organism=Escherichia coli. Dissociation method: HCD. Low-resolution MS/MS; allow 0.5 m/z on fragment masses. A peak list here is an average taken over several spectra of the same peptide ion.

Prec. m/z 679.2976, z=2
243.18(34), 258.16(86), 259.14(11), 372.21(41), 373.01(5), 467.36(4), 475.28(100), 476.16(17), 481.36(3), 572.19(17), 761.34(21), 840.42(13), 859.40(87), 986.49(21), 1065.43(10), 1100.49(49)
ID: AWNQPGNN(deam)GQDR
Chance of being right: 0.80
Lower-ranked matches: AWNQPGN(deam)NGQDR (confidence 0.05)
Positional isomers that this scan does not fully resolve.
Taxon: Escherichia coli
Fragment ions (first sequence):
ion	m/z
b2+	258.16
b3+	372.21
y4+	475.28
y4+ 13C	476.16
y5-H2O+	572.19
y7+	761.34
y8-H2O+	840.42
y9+	986.49
y10+	1100.49